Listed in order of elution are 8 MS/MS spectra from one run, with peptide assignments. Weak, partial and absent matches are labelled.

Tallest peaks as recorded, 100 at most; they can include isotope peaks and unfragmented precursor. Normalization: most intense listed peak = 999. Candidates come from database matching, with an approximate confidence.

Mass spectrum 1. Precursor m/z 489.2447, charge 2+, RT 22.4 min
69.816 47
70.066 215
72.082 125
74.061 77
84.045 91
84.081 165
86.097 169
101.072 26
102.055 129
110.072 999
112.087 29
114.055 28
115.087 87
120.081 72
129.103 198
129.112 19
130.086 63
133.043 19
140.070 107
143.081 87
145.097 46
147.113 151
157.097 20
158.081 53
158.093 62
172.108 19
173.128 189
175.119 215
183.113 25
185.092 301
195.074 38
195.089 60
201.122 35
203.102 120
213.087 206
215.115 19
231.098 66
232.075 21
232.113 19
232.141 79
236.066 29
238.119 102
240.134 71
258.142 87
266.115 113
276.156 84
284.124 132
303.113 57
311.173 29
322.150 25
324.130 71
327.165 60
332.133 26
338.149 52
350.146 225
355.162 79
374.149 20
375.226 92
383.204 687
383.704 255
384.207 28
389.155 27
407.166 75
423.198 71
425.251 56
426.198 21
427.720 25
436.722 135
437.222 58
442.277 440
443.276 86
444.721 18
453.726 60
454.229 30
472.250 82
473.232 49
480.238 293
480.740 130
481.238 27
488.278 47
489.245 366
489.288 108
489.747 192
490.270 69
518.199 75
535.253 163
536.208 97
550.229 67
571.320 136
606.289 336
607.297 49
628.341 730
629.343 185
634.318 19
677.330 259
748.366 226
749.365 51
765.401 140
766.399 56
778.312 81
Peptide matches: {"(+26.02)-ADHGEPIGR": 0.80, "anything else": 0.20}
Observed mass: 976.475 Da
Peak annotations: Imm-H = 110.072; y6 = 628.341; y7^2 = 383.204; y4 = 442.277; p^2 = 489.245; a2 = 185.092; p-H2O^2 = 480.238; y7^2 13C = 383.704; b3 = 350.146; Imm-P = 70.066; y1 = 175.119; b2 = 213.087; p^2 13C = 489.747; y6 13C = 629.343; Imm-L/I = 86.097; y7 = 765.401; y5 = 571.320; internal GEP = 284.124; p-H2O^2 13C = 480.740; Imm-E = 102.055; internal GEP-H2O = 266.115; b5 = 536.208; Imm-E-H2O = 84.045; y4 13C = 443.276; y2 = 232.141; b5-H2O = 518.199; b4 = 407.166; internal HGE = 324.130; y1-NH3 = 158.093; internal HG = 195.089; y7 13C = 766.399; y4-NH3 = 425.251; b2-H2O = 195.074; Imm-R-NH3 = 112.087; y7^2 13C2 = 384.207; b4-H2O = 389.155; p-H2O^2 13C2 = 481.238; b3-H2O = 332.133; a3 = 322.150; Imm-R = 129.112; y2-NH3 = 215.115

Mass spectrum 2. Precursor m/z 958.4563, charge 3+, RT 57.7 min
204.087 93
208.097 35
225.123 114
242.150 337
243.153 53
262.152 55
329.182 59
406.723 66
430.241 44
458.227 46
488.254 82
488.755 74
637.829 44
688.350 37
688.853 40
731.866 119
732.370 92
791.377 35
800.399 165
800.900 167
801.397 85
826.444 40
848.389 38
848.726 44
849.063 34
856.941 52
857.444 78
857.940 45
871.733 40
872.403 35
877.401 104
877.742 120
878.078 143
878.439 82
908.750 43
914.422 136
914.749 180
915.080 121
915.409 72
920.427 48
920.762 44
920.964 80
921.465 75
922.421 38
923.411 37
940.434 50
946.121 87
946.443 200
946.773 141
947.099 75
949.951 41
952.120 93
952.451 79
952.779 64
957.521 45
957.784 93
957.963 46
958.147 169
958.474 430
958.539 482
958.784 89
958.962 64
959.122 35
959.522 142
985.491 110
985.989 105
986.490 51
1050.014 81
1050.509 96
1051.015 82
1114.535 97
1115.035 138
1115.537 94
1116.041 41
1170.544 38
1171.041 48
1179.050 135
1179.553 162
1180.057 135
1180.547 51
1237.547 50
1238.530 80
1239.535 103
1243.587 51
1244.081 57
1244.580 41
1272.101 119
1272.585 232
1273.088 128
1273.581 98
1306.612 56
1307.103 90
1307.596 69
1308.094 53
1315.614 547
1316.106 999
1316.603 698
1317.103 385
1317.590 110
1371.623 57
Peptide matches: {"LQSGEEEEEQIHSTGLEYPERPASR picked at isotope +2": 0.99}
Modified residues: none; Theoretical neutral mass: 2870.3319 Da; Observed mass: 2872.347 Da (M+2 peak)
Peak annotations: y23^2 13C = 1316.106; y23^2 13C2 = 1316.603; y23^2 = 1315.614; y23^2 13C3 = 1317.103; b2 = 242.150; y14^2 13C = 800.900; y14^2 = 800.399; y20^2 13C = 1179.553; y23^3 13C2 = 878.078; y19^2 13C = 1115.035; y20^2 13C2 = 1180.057; y20^2 = 1179.050; y23^3 13C = 877.742; y22^2 = 1272.101; y13^2 = 731.866; b2-NH3 = 225.123; y17^2 = 985.491; y17^2 13C = 985.989; y23^3 = 877.401; y19^2 = 1114.535; y18^2 13C = 1050.509; y19^2 13C2 = 1115.537; p^3 = 957.784; p-NH3^3 = 952.120; y13^2 13C = 732.370; y23-H2O^2 13C = 1307.103; y14^2 13C2 = 801.397; y18^2 13C2 = 1051.015; y8^2 = 488.254; y18^2 = 1050.014; y16^2 = 920.964; p-NH3^3 13C = 952.451; y15^2 13C = 857.444; y16^2 13C = 921.465; y8^2 13C = 488.755; y23-H2O^2 13C2 = 1307.596; y7^2 = 406.723; p-NH3^3 13C2 = 952.779; b3 = 329.182; y21^2 13C = 1244.081; y23-H2O^2 = 1306.612; y2 = 262.152; b2 13C = 243.153; y23-H2O^2 13C3 = 1308.094; y15^2 = 856.941; y17^2 13C2 = 986.490; y21^2 = 1243.587; y20-NH3^2 13C = 1171.041; y15^2 13C2 = 857.940; y11^2 = 637.829; y22^3 13C = 848.726; y4 = 430.241; y21^2 13C2 = 1244.580; y19^2 13C3 = 1116.041; y12^2 13C = 688.853; y20-NH3^2 = 1170.544; y22^3 = 848.389; y12^2 = 688.350; y22^3 13C2 = 849.063

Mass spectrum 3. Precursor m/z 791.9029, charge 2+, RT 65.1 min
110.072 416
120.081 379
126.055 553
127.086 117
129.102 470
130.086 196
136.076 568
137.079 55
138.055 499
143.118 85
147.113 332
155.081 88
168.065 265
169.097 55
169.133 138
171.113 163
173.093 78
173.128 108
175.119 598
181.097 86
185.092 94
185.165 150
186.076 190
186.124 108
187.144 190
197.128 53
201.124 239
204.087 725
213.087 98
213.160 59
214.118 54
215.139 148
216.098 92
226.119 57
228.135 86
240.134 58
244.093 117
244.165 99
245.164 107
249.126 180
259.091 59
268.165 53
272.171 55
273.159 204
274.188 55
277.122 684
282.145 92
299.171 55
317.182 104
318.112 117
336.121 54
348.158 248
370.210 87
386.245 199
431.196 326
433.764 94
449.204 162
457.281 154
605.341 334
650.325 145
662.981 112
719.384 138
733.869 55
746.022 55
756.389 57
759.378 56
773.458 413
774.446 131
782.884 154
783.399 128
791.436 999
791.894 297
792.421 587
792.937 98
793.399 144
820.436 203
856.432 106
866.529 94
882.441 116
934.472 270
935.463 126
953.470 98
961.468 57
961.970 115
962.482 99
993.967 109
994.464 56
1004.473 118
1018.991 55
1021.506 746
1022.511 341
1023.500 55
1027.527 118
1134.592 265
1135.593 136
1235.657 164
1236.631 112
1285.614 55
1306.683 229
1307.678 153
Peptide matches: {"LM(+31.99)ATLSNTNPSFVR": 0.90}
Modified residues: dioxidation on M2; Theoretical neutral mass: 1581.7821 Da; Observed mass: 1581.791 Da
Peak annotations: y9 = 1021.506; b2 = 277.122; y1 = 175.119; Imm-F = 120.081; y9 13C = 1022.511; y5 = 605.341; b4-H2O = 431.196; p^2 = 791.894; y8 = 934.472; y10 = 1134.592; b3 = 348.158; y12 = 1306.683; y7 = 820.436; a2 = 249.126; b4 = 449.204; y12 13C = 1307.678; y6 = 719.384; y10 13C = 1135.593; y9-NH3 = 1004.473; internal M(+31.99)AT-H2O = 318.112; y2 = 274.188; internal M(+31.99)AT = 336.121

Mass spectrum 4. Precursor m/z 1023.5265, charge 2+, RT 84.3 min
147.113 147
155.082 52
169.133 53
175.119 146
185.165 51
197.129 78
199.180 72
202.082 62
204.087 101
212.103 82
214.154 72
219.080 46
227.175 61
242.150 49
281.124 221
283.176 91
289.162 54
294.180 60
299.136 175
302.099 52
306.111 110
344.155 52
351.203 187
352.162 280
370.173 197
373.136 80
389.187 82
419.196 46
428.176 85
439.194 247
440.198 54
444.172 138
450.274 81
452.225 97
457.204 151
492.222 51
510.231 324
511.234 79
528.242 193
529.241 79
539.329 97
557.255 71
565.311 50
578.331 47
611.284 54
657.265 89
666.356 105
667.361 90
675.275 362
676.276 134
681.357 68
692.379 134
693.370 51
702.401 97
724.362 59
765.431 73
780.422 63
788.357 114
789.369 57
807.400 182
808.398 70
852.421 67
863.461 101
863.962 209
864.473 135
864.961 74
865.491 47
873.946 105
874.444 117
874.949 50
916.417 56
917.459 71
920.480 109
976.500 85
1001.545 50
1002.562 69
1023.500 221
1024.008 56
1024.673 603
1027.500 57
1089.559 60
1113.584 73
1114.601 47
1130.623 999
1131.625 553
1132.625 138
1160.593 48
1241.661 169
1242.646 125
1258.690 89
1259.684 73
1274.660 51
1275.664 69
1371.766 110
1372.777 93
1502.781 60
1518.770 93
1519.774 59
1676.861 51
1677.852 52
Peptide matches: {"(+26.02)-AGGSASAM(+15.99)LQPLLDNQVGFK": 0.85, "anything else": 0.15}
Modified residues: an acetaldehyde adduct on the N-terminus and oxidation on M8; Theoretical neutral mass: 2045.0252 Da; Observed mass: 2045.038 Da
Peak annotations: y10 = 1130.623; y10 13C = 1131.625; b8 = 675.275; b7-H2O = 510.231; b5-H2O = 352.162; b6-H2O = 439.194; b4-H2O = 281.124; b5 = 370.173; b7 = 528.242; y3 = 351.203; y7 = 807.400; b4 = 299.136; y11-NH3 = 1241.661; b6 = 457.204; y1 = 147.113; y10 13C2 = 1132.625; b8 13C = 676.276; y6 = 692.379; b9 = 788.357; internal SAM(+15.99) = 306.111; y12 = 1371.766; y8 = 920.480; y12 13C = 1372.777; y11 = 1258.690; b8-H2O = 657.265; internal M(+15.99)LQ = 389.187; b3 = 212.103; y4 = 450.274; b7 13C = 529.241; b7-H2O 13C = 511.234; y10-NH3 = 1113.584; y11 13C = 1259.684; internal LQ-CO = 214.154; internal LL-CO = 199.180; y7 13C = 808.398; internal PLLDNQ = 681.357; b10-CH4SO = 852.421; internal GGS = 202.082; internal LL = 227.175; y2 = 294.180; b9-CH4SO = 724.362; b10 = 916.417; b6-H2O 13C = 440.198; y15 13C = 1677.852; b2 = 155.082; y15 = 1676.861; internal LQ = 242.150; y5 = 578.331; internal AM(+15.99) = 219.080; internal SAM(+15.99)L = 419.196

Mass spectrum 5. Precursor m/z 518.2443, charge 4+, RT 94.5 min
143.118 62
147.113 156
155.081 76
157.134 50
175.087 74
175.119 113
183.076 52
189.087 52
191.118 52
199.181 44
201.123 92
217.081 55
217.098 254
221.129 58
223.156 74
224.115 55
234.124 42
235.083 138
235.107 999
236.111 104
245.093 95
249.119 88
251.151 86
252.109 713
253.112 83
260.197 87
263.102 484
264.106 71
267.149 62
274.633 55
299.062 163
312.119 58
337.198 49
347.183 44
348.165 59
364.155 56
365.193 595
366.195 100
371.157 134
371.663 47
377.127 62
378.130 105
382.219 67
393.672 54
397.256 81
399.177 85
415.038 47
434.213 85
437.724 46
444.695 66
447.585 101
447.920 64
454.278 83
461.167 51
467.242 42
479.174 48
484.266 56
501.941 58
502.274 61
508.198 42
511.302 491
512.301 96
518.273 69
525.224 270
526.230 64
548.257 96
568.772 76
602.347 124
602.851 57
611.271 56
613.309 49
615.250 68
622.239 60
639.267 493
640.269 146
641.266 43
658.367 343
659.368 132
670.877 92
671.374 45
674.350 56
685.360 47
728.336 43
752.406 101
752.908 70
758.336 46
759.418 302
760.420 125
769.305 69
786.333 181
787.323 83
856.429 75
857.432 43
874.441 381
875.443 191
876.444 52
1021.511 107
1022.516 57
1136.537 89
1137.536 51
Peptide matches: {"NHIC(+57.02)NFFDFDTFGGHIK picked at isotope +1": 0.99}
Modified residues: carbamidomethylation on C4; Theoretical neutral mass: 2067.9261 Da; Observed mass: 2068.948 Da (M+1 peak)
Peak annotations: internal FD-CO = 235.107; b2 = 252.109; b3 = 365.193; b5 = 639.267; y5 = 511.302; internal FD = 263.102; y8 = 874.441; y6 = 658.367; y7 = 759.418; b4 = 525.224; y8 13C = 875.443; b6 = 786.333; y1 = 147.113; b5 13C = 640.269; b2-NH3 = 235.083; y6 13C = 659.368; y7 13C = 760.420; y9 = 1021.511; internal DFD = 378.130; internal FD-CO 13C = 236.111; b3 13C = 366.195; y5 13C = 512.301; y10 = 1136.537; y2 = 260.197; internal HI = 251.151; internal FGGH = 399.177; y4 = 454.278; b2 13C = 253.112; y3 = 397.256; y10^2 = 568.772; y8-H2O = 856.429; internal HI-CO = 223.156; internal FD 13C = 264.106; b6-NH3 = 769.305; b4 13C = 526.230; b5-NH3 = 622.239; b3-NH3 = 348.165; y9 13C = 1022.516; a5 = 611.271; internal DT = 217.081; a2 = 224.115; b6^2 = 393.672; internal DT-CO = 189.087; y8 13C2 = 876.444; y10 13C = 1137.536; a3 = 337.198; internal DFDT = 479.174; y8^2 = 437.724; a6 = 758.336; b3-H2O = 347.183; y8-H2O 13C = 857.432; b4-NH3 = 508.198

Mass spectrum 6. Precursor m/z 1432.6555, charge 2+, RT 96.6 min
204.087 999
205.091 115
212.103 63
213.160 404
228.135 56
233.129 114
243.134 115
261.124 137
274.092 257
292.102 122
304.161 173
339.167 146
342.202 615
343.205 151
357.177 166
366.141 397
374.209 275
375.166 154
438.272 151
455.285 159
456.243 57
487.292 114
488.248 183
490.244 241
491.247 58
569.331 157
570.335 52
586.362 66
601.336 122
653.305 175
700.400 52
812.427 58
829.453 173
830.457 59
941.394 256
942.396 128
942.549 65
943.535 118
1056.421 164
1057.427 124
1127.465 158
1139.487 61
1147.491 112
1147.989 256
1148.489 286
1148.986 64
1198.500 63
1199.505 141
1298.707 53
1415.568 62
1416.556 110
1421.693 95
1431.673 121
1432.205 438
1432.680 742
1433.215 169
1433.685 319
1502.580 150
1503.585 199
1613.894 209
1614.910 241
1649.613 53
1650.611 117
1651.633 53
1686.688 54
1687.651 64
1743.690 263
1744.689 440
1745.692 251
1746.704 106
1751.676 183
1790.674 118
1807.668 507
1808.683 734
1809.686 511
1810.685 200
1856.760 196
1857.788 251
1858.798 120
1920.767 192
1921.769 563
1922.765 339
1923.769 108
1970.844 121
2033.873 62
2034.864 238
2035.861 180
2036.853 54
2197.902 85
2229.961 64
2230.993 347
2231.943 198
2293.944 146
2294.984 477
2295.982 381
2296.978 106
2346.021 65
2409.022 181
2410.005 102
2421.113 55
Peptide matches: {"VIEINPYLLGTM(+15.99)SGC(+57.02)AADC(+57.02)QYWER picked at isotope +2": 0.99}
Modified residues: oxidation on M12, carbamidomethylation on C15 and carbamidomethylation on C19; Theoretical neutral mass: 2861.2823 Da; Observed mass: 2863.296 Da (M+2 peak)
Peak annotations: y15 13C = 1808.683; b3 = 342.202; y16 13C = 1921.769; y15 13C2 = 1809.686; y15 = 1807.668; y15-CH4SO 13C = 1744.689; b2 = 213.160; y16 13C2 = 1922.765; y19^2 13C2 = 1148.489; internal PYL = 374.209; y15-CH4SO = 1743.690; y19^2 13C = 1147.989; y6 = 941.394; y15-CH4SO 13C2 = 1745.692; y3 = 490.244; y17 13C = 2034.864; y15 13C3 = 1810.685; y12 13C = 1503.585; y16 = 1920.767; internal INPY = 488.248; y17 13C2 = 2035.861; y4 = 653.305; b7 = 829.453; y2 = 304.161; internal EIN = 357.177; y7 = 1056.421; b4 = 455.285; y8 = 1127.465; b5 = 569.331; internal NPY = 375.166; b3 13C = 343.205; y12 = 1502.580; y19 = 2293.944; internal EIN-H2O = 339.167; y9 13C = 1199.505; y6 13C = 942.396; y7 13C = 1057.427; y15-NH3 = 1790.674; y13 13C = 1650.611; internal PYLL = 487.292; y19^2 = 1147.491; y16 13C3 = 1923.769; y15-CH4SO 13C3 = 1746.704; y19^2 13C3 = 1148.986; y19-CH4SO = 2229.961; y9 = 1198.500; y11 = 1415.568; y17 = 2033.873; b7 13C = 830.457; b7-NH3 = 812.427; y3 13C = 491.247; y17 13C3 = 2036.853; y13 = 1649.613; b5 13C = 570.335

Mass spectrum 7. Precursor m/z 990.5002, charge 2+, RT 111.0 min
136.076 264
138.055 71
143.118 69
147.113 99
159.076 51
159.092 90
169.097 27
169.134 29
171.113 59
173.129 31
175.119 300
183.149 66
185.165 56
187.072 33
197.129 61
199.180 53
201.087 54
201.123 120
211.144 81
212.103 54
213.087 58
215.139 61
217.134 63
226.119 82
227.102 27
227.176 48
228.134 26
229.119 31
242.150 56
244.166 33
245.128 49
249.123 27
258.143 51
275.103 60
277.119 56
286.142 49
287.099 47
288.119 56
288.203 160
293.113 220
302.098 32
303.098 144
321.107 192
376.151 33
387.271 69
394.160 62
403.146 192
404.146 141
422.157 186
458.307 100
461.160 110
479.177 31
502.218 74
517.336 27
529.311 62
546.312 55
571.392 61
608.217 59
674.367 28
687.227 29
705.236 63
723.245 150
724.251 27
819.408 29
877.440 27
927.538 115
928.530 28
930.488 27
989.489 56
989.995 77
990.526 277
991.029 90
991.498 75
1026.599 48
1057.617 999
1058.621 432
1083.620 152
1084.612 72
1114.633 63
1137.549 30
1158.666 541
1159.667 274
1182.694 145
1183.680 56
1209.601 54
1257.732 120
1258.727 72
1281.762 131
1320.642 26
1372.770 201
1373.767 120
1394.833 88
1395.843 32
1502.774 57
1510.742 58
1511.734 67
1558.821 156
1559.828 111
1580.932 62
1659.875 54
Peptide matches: {"(+42.01)-DYTGEDVTPQNFLAVLR": 0.85, "anything else": 0.15}
Modified residues: acetylation on the N-terminus; Theoretical neutral mass: 1978.9636 Da; Observed mass: 1978.986 Da
Peak annotations: y9 = 1057.617; y10 = 1158.666; y9 13C = 1058.621; y1 = 175.119; y10 13C = 1159.667; Imm-Y = 136.076; a2 = 293.113; y12 = 1372.770; b2 = 321.107; internal TGED = 403.146; b3 = 422.157; y2 = 288.203; y14 = 1558.821; b6 = 723.245; b2-H2O = 303.098; y12 13C = 1373.767; internal VT = 201.123; y11 = 1257.732; y14 13C = 1559.828; y4 = 458.307; internal PQ = 226.119; y11 13C = 1258.727; internal AV-CO = 143.118; y3 = 387.271; b6-H2O = 705.236; a3 = 394.160; y9^2 = 529.311; y5 = 571.392; internal AV = 171.113; b5 = 608.217; internal TGE = 288.119; y15 = 1659.875; internal TG = 159.076; internal GE = 187.072; internal GED = 302.098; internal VT-CO = 173.129; b4 = 479.177; b6 13C = 724.251

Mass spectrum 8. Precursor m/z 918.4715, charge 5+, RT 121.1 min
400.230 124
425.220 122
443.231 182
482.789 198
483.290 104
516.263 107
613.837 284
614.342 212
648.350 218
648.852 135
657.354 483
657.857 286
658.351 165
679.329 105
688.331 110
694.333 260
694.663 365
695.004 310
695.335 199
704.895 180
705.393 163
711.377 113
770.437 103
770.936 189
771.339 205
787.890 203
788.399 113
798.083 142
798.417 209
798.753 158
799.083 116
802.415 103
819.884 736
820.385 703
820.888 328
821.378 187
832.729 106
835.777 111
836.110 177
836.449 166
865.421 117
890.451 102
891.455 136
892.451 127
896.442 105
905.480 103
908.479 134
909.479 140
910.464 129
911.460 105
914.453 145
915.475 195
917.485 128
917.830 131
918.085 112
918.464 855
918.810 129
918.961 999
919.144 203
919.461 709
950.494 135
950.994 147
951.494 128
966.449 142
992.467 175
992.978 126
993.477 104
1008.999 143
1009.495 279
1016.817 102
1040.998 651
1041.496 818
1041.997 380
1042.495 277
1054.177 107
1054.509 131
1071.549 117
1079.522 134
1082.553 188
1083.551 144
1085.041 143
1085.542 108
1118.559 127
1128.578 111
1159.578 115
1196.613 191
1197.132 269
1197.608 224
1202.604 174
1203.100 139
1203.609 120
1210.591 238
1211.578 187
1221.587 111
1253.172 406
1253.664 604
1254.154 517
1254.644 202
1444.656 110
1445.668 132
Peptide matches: {"HILRPYLAFDSILC(+57.02)EALQHNLPPFTPPPHTEDSVYPM(+15.99)PR picked at isotope +3": 0.99}
Modified residues: carbamidomethylation on C14 and oxidation on M37; Theoretical neutral mass: 4584.2722 Da; Observed mass: 4587.321 Da (M+3 peak)
Peak annotations: y18^2 13C = 1041.496; y14^2 = 819.884; y14^2 13C = 820.385; y18^2 = 1040.998; b21^2 13C = 1253.664; b11^2 = 657.354; b21^2 = 1253.172; y18^2 13C2 = 1041.997; y18^3 13C = 694.663; y14^2 13C2 = 820.888; y18^3 13C2 = 695.004; b11^2 13C = 657.857; b10^2 = 613.837; y18-CH4SO^2 13C = 1009.495; y18^2 13C3 = 1042.495; y18^3 = 694.333; b11-H2O^2 = 648.350; b10^2 13C = 614.342; b20^3 13C = 798.417; y18^3 13C3 = 695.335; b8^2 = 482.789; b20^2 = 1196.613; b13^2 13C = 770.936; internal PPFT = 443.231; b12-H2O^2 = 704.895; b21^3 13C = 836.110; y17^2 = 992.467; b31^3 = 1202.604; b21^3 13C2 = 836.449; b12-H2O^2 13C = 705.393; b20^3 13C2 = 798.753; b16^2 13C = 950.994; p-NH3^5 = 914.453; y18-CH4SO^2 = 1008.999; b20^3 = 798.083; b16^2 = 950.494; b11-H2O^2 13C = 648.852; y12 13C = 1445.668; b16^2 13C2 = 951.494; y17^2 13C = 992.978; y7 = 865.421; b20^3 13C3 = 799.083; b21^3 = 835.777; y12 = 1444.656; y4 = 516.263; y5 = 679.329; y17^2 13C2 = 993.477; b8^2 13C = 483.290; b13^2 = 770.437; y38^5 = 890.451

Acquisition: The material is from Homo sapiens. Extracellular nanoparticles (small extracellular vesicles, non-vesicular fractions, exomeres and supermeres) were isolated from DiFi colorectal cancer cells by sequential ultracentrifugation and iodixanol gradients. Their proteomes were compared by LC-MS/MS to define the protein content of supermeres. Protein cleavage by trypsin. Which instrument and fragmentation? Q Exactive Plus and HCD.